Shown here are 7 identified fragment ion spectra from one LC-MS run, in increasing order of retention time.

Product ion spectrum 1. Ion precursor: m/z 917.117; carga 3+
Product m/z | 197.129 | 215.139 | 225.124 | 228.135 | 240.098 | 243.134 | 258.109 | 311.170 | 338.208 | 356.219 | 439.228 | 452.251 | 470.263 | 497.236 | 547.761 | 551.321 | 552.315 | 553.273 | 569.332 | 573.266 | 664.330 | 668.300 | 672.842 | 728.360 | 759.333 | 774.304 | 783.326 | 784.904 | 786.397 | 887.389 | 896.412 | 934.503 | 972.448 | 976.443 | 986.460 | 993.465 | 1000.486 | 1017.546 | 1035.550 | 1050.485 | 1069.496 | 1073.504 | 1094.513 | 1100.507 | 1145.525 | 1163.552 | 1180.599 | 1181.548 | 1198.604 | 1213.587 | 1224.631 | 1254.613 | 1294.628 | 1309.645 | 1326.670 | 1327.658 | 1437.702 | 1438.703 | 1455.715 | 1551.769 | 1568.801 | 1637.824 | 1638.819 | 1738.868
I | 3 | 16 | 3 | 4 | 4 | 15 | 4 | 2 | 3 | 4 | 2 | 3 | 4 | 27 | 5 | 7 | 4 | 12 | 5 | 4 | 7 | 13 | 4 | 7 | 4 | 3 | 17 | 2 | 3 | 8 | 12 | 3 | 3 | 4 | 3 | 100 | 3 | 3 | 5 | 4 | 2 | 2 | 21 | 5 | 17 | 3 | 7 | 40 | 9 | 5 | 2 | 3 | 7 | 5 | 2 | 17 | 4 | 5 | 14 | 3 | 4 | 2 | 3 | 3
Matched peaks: y3+ at 439.23, y4+ at 553.27, y5+ at 668.30, y6+ at 783.33, y7+ at 896.41, y8+ at 993.47, y8++ at 497.24, y9+ at 1094.51, y9++ at 547.76, y10+ at 1181.55, y11+ at 1294.63, b2+ at 243.13, b3+ at 356.22, b4+ at 470.26, b5+ at 569.33, b8+ at 934.50, b9+ at 1035.55, b10+ at 1198.60, b11+ at 1327.66, b11++ at 664.33, b12+ at 1455.72, b12++ at 728.36, b13+ at 1568.80, b13++ at 784.90, y8-NH3+ at 976.44, b2-H2O+ at 225.12, b3-H2O+ at 338.21, b4-H2O+ at 452.25, b5-H2O+ at 551.32, b9-H2O+ at 1017.55, b10-H2O+ at 1180.60, b11-H2O+ at 1309.65, b12-H2O+ at 1437.70, b12-NH3+ at 1438.70, b14-H2O+ at 1637.82, b14-NH3+ at 1638.82, b15-H2O+ at 1738.87, a2+ at 215.14, internal LN at 228.14, internal EQ-H2O at 240.10, internal EQ at 258.11, b5-H2O+ M+1 at 552.32
Best match: ELLNVLDHTYEQLSTPLDDNYTR
Match confidence: confident
Taxon: Photorhabdus laumondii | Stretches of unproven order: E1-L2, L6-H8, Y21-R23

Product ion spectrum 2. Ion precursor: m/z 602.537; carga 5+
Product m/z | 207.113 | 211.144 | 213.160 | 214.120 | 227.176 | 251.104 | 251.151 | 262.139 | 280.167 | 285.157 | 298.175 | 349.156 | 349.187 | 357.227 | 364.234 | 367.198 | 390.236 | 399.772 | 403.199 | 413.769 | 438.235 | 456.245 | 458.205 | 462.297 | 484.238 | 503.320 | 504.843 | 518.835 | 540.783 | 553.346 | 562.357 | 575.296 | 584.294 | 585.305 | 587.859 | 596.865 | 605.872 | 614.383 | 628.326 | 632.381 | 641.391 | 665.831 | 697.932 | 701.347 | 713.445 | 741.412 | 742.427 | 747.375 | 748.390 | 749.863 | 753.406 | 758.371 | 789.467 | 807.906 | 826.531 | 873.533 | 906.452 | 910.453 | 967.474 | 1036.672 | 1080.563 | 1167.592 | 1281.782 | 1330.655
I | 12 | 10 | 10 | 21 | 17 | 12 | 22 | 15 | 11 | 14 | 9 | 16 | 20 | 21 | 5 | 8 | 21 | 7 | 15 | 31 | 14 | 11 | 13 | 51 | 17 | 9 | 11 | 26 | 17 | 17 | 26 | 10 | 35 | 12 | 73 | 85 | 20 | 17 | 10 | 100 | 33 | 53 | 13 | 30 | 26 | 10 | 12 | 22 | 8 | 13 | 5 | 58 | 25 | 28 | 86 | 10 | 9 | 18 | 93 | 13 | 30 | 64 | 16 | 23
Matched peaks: y2+ at 262.14, y3+ at 390.24, y4+ at 503.32, y7+ at 910.45, y8+ at 967.47, y8++ at 484.24, y9+ at 1080.56, y9++ at 540.78, y10+ at 1167.59, y10++ at 584.29, y11+ at 1330.66, y11++ at 665.83, y12++ at 701.35, y13++ at 758.37, y14++ at 807.91, b2+ at 251.15, b3+ at 364.23, b5+ at 614.38, b6+ at 713.45, b6++ at 357.23, b7+ at 826.53, b7++ at 413.77, b8++ at 462.30, b9+ at 1036.67, b9++ at 518.84, b10++ at 562.36, b11++ at 605.87, b12+ at 1281.78, b12++ at 641.39, b13++ at 697.93, y10-H2O++ at 575.30, y13-NH3++ at 749.86, b10-H2O++ at 553.35, b11-H2O++ at 596.87, internal LP at 211.14, internal VL at 213.16, internal VN at 214.12, internal IL at 227.18, internal YS at 251.10, internal PIS-H2O at 280.17, internal VNA at 285.16, internal PIS at 298.18, internal NAY at 349.16, internal PISSA at 456.25
Best match: LHILHVLPISSAIVNAYSLGYDEIKDK
Match confidence: confident
Taxon: Photorhabdus laumondii | Stretches of unproven order: L1-H2, L4-H5, Y21-E23, D26-K27

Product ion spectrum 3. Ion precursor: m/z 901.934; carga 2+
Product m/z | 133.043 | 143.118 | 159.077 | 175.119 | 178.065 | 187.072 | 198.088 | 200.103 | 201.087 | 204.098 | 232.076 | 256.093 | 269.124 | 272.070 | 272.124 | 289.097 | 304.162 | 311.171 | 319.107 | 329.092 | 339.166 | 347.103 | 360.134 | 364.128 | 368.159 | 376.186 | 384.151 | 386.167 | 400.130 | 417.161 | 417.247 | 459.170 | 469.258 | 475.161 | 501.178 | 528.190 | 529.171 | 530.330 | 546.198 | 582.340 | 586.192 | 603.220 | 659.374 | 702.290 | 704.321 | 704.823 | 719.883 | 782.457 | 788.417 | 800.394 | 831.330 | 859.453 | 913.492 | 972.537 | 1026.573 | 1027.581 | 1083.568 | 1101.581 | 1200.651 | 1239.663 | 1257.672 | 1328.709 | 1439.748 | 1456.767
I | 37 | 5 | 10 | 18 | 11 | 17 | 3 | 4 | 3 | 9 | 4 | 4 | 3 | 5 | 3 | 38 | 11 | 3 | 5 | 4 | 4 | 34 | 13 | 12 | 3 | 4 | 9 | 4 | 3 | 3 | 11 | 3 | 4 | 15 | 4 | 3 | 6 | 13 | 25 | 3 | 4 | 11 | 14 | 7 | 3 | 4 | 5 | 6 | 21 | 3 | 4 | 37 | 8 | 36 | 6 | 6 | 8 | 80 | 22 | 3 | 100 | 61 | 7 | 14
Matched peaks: y1+ at 175.12, y2+ at 304.16, y3+ at 417.25, y4+ at 530.33, y5+ at 659.37, y6+ at 788.42, y7+ at 859.45, y8+ at 972.54, y9+ at 1101.58, y10+ at 1200.65, y11+ at 1257.67, y12+ at 1328.71, y13+ at 1456.77, b2+ at 187.07, b3+ at 347.10, b4+ at 475.16, b5+ at 546.20, b6+ at 603.22, b7+ at 702.29, b8+ at 831.33, y9-H2O+ at 1083.57, y11-H2O+ at 1239.66, y13-NH3+ at 1439.75, y13-H2O++ at 719.88, y14-NH3++ at 800.39, b3-H2O+ at 329.09, b5-H2O+ at 528.19, b5-NH3+ at 529.17, b6-NH3+ at 586.19, a2+ at 159.08, a3+ at 319.11, internal QA at 200.10, internal AE at 201.09, internal AC(+57.02) at 232.08, internal C(+57.02)Q at 289.10, internal AC(+57.02)Q at 360.13, internal C(+57.02)QAG at 417.16, C(cam) immonium at 133.04
Best match: DAC(+57.02)QAGVELAEELLER
Match confidence: confident
Taxon: Photorhabdus laumondii | Stretches of unproven order: D1-A2
Probable second peptide in the scan: GIPTGIHEEEGVSAAEVIMTVLHAGGK, 3+, precursor 901.46. Ions: y5+ at 469.26, y6+ at 582.34, y8+ at 782.46, y9+ at 913.49, y10+ at 1026.57

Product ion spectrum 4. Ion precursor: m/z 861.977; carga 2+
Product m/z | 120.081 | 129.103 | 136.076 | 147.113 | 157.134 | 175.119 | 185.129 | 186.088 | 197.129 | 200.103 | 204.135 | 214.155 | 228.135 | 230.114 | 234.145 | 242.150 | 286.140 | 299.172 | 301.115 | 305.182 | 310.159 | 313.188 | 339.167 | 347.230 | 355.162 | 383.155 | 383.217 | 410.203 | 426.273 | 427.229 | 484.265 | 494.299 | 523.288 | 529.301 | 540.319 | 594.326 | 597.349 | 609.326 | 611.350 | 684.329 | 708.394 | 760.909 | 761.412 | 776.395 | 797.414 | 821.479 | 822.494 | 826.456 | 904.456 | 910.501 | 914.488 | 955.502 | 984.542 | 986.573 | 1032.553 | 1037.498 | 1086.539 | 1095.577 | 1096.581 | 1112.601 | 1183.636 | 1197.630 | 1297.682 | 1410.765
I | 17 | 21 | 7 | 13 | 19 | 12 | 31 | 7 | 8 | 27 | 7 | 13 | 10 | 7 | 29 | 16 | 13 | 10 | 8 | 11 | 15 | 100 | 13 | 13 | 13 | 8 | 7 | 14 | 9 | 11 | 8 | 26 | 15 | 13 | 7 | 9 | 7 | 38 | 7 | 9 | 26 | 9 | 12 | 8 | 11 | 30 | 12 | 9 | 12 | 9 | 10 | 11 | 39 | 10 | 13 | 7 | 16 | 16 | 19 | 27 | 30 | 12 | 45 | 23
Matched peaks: y1+ at 147.11, y2+ at 234.15, y3+ at 347.23, y4+ at 494.30, y5+ at 609.33, y6+ at 708.39, y7+ at 821.48, y8+ at 984.54, y9+ at 1112.60, y10+ at 1183.64, y11+ at 1297.68, y12+ at 1410.77, b2+ at 185.13, b3+ at 313.19, b4+ at 426.27, b5+ at 540.32, b6+ at 611.35, y1-H2O+ at 129.10, y8-NH3++ at 484.27, y9-NH3+ at 1095.58, y13-H2O++ at 760.91, b5-NH3+ at 523.29, b6-NH3+ at 594.33, a2+ at 157.13, internal NA at 186.09, internal AQ at 200.10, internal QL-CO at 214.16, internal LN at 228.14, internal QL at 242.15, internal LNA at 299.17, internal AQLN at 427.23, F immonium at 120.08, Y immonium at 136.08, y13-H2O++ M+1 at 761.41, y7+ M+1 at 822.49, y9-NH3+ M+1 at 1096.58
Best match: IAQLNAQYLVDFLSK
Match confidence: confident
Taxon: Photorhabdus laumondii | Stretches of unproven order: I1-A2

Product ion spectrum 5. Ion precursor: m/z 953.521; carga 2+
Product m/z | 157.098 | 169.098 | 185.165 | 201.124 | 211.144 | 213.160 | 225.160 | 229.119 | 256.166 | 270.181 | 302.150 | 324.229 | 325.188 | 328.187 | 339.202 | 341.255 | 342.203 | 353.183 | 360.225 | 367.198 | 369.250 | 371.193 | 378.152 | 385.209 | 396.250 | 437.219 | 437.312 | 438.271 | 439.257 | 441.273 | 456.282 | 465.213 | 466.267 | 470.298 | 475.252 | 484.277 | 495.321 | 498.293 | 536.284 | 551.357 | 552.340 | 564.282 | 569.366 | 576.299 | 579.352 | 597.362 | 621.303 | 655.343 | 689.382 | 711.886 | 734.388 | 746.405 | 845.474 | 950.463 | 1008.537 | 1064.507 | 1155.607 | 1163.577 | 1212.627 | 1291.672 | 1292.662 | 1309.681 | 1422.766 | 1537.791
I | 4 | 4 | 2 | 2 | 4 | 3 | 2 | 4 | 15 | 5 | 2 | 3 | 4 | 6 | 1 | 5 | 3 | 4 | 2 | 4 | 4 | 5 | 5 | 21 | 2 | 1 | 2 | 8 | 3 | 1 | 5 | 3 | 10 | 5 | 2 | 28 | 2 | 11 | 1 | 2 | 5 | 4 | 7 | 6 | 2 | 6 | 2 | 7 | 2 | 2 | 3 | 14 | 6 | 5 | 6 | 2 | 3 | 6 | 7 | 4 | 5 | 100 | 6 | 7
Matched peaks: y3+ at 360.23, y4+ at 475.25, y5+ at 576.30, y6+ at 689.38, y7+ at 746.41, y8+ at 845.47, y9+ at 1008.54, y10+ at 1155.61, y11+ at 1212.63, y12+ at 1309.68, y12++ at 655.34, y13+ at 1422.77, y13++ at 711.89, y14+ at 1537.79, b2+ at 157.10, b3+ at 256.17, b4+ at 369.25, b5+ at 484.28, b6+ at 597.36, y12-H2O+ at 1291.67, y12-NH3+ at 1292.66, b5-H2O+ at 466.27, b6-H2O+ at 579.35, a4+ at 341.26, a5+ at 456.28, a6+ at 569.37, internal VL-CO at 185.17, internal LD-CO at 201.12, internal IP at 211.14, internal VL at 213.16, internal LD at 229.12, internal GVL at 270.18, internal PGF at 302.15, internal VLD at 328.19, internal LDI at 342.20, internal GVLD at 385.21, internal LDIP at 439.26, internal VLDI at 441.27, internal PGFY at 465.21, internal PGFYV at 564.28, internal PGFYVG at 621.30
Best match: VGVLDIPGFYVGLTDNVK
Match confidence: confident
Taxon: Photorhabdus laumondii | Stretches of unproven order: V1-G2, N16-K18

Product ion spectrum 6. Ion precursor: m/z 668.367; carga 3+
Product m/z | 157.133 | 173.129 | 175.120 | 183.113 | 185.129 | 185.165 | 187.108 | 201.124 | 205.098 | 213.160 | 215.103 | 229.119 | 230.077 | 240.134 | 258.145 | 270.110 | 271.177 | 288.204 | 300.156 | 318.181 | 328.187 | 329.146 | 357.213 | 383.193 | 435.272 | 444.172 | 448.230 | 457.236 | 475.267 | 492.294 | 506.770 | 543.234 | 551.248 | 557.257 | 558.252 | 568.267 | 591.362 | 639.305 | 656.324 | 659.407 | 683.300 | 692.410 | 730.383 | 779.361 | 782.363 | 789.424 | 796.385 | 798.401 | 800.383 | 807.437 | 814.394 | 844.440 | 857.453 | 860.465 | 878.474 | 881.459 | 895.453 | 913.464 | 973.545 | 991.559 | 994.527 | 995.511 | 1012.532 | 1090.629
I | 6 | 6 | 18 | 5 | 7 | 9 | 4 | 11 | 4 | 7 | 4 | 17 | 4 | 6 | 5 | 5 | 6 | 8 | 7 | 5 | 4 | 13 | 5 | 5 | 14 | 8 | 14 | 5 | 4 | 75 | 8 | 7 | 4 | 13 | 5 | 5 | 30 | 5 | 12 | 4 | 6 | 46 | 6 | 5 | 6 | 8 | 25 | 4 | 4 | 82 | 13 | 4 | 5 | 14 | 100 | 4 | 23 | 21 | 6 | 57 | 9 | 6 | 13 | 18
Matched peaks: y1+ at 175.12, y2+ at 288.20, y3+ at 435.27, y4+ at 492.29, y5+ at 591.36, y6+ at 692.41, y7+ at 807.44, y8+ at 878.47, y9+ at 991.56, y10+ at 1090.63, b2+ at 229.12, b3+ at 328.19, b5+ at 557.26, b6+ at 656.32, b8+ at 814.39, b9+ at 913.46, b10+ at 1012.53, y2-NH3+ at 271.18, y4-NH3+ at 475.27, y7-H2O+ at 789.42, y8-H2O+ at 860.47, y9-H2O+ at 973.55, b6-NH3+ at 639.31, b8-H2O+ at 796.39, b9-H2O+ at 895.45, b10-H2O+ at 994.53, b10-NH3+ at 995.51, a2+ at 201.12, internal LA-CO at 157.13, internal LA at 185.13, internal VL-CO at 185.17, internal DV-CO at 187.11, internal GF at 205.10, internal VL at 213.16, internal DV at 215.10, internal ND at 230.08, internal VGT-H2O at 240.13, internal VGT at 258.15, internal LAD at 300.16, internal GFI at 318.18, internal DVN at 329.15, internal VGTV at 357.21, internal DVND at 444.17, b5+ M+1 at 558.25
Best match: IDVNDVGTVVLADTVGFIR
Match confidence: confident
Taxon: Photorhabdus laumondii | Stretches of unproven order: I1-D2, N4-D5, G7-T8

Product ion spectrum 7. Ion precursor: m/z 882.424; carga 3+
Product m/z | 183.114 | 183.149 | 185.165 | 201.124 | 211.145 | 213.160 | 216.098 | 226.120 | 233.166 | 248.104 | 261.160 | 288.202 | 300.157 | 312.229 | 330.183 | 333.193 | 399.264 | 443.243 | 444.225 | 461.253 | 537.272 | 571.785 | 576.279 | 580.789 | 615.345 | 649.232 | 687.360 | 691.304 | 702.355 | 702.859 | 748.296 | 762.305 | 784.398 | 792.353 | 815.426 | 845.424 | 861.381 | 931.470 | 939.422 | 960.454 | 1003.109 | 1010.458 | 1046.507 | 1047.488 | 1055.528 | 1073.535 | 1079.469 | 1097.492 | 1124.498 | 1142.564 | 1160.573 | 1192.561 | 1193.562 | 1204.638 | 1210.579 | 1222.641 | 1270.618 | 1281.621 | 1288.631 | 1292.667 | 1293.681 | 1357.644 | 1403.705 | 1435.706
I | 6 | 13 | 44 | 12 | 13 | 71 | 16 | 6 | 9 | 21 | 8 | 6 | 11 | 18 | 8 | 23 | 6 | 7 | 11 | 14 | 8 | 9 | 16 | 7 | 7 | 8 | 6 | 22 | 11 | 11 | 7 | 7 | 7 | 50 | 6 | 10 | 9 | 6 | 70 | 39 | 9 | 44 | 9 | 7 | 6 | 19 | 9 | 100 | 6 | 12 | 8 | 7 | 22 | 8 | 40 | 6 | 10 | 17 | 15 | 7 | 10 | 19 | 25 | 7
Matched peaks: y2+ at 333.19, y3+ at 461.25, y4+ at 576.28, y5+ at 691.30, y6+ at 792.35, y7+ at 939.42, y8+ at 1010.46, y9+ at 1097.49, y10+ at 1210.58, y11+ at 1357.64, b2+ at 213.16, b3+ at 312.23, b4+ at 399.26, b8+ at 845.42, b9+ at 960.45, b10+ at 1073.54, b11+ at 1160.57, b12+ at 1288.63, b13+ at 1435.71, y3-H2O+ at 443.24, y3-NH3+ at 444.23, y10-H2O+ at 1192.56, y10-NH3+ at 1193.56, b10-H2O+ at 1055.53, b11-H2O+ at 1142.56, b12-H2O+ at 1270.62, a2+ at 185.17, internal LS-H2O at 183.11, internal LS at 201.12, internal SQ at 216.10, internal FL-CO at 233.17, internal FL at 261.16
Best match: VLVSTDTEDLSQFLSAFTDDQWK
Match confidence: confident
Taxon: Photorhabdus laumondii | Stretches of unproven order: V1-L2, T5-E8, W22-K23

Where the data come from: Source species: Photorhabdus laumondii. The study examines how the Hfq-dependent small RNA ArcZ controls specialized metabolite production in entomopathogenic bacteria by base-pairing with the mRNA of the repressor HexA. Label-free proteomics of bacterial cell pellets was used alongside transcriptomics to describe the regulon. Cell pellets lysed in deoxycholate buffer, reduced with TCEP, alkylated with chloroacetamide, trypsin digested, desalted on C18 spin columns; nanoLC C18 30 min gradient on Q Exactive Plus, label-free quantification. Protease for the digest: trypsin.